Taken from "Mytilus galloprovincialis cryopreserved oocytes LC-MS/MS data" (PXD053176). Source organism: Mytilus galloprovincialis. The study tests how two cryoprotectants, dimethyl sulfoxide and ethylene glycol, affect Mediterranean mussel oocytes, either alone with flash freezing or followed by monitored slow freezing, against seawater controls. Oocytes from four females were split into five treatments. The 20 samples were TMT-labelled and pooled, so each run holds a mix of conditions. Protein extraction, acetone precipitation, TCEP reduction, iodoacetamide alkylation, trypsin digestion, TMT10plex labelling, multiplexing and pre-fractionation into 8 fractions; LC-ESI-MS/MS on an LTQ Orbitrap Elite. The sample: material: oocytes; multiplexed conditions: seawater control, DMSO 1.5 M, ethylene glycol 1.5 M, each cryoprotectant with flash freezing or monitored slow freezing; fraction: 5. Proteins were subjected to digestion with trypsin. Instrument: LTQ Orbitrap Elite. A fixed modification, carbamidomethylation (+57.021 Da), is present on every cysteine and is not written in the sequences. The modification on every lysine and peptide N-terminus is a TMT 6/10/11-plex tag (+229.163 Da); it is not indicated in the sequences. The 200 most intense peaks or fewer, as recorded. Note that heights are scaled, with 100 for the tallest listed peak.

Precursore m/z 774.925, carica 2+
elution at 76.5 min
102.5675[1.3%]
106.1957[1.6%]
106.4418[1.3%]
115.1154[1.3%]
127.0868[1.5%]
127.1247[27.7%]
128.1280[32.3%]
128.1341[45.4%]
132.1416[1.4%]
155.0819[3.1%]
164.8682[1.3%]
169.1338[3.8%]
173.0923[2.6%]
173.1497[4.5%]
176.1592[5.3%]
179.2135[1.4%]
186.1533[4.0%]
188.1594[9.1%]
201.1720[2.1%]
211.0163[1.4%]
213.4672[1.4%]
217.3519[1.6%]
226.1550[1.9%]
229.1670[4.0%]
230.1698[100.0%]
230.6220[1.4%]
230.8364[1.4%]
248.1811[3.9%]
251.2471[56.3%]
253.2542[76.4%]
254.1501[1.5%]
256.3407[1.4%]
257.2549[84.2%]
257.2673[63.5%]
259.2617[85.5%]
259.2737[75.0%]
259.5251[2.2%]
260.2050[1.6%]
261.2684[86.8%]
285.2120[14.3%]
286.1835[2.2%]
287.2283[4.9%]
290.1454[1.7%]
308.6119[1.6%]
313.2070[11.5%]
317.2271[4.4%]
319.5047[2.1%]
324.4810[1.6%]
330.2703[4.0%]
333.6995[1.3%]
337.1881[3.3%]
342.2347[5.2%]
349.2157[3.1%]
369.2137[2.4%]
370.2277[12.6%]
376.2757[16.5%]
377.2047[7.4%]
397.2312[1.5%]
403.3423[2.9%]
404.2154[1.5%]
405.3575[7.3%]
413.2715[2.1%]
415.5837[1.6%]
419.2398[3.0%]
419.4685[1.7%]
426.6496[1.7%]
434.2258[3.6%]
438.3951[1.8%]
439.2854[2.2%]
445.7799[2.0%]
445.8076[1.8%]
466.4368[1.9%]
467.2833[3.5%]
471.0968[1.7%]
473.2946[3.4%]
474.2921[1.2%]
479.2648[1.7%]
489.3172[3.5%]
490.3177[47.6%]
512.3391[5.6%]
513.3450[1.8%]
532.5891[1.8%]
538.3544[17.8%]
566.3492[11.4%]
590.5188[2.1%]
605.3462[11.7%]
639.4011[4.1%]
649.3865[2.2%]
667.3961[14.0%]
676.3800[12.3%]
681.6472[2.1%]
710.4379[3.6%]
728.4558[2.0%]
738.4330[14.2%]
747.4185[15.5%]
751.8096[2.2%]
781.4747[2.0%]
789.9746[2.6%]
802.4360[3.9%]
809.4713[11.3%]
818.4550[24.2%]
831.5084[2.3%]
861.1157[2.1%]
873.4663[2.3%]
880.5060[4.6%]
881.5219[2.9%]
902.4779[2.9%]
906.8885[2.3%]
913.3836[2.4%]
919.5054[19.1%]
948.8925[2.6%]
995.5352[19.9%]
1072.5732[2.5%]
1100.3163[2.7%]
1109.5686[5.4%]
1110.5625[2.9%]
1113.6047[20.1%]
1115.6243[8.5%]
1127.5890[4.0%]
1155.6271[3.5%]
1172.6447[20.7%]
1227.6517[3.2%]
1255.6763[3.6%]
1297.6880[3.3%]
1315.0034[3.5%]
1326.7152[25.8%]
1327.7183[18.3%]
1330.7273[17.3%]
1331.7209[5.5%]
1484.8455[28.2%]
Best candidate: M[+15.9949]GPVTAAADNK (99%)
Modified residues: oxidation on M1 | Molecular formula: C60[13C]8H115N15[15N]2O21S | Theoretical neutral mass: 1547.8383 Da | Explained intensity: 35% | Bond coverage: 9 of 10 | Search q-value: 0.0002 | Species: Mytilus galloprovincialis
Assignments: 376.28 = y1 +K; 490.32 = y2 +N; 605.35 = y3 +D; 676.38 = y4 +A; 747.42 = y5 +A; 818.46 = y6 +A; 919.51 = y7 +T; 1115.62 = y9 +PV; 1172.64 = y10 +G; 377.20 = b1 +M[+15.9949]; 434.23 = b2 +G; 802.44 = b6; 873.47 = b7 +A; 473.29 = y2-NH3; 902.48 = y7-NH3; 1155.63 = y10-NH3; 370.23 = b2-CH4SO; 467.28 = b3-CH4SO; 566.35 = b4-CH4SO; 667.40 = b5-CH4SO; 738.43 = b6-CH4SO; 809.47 = b7-CH4SO; 880.51 = b8-CH4SO; 995.54 = b9-CH4SO; 230.17 = tag ion; 127.12 = reporter; 128.13 = reporter; 128.13 = reporter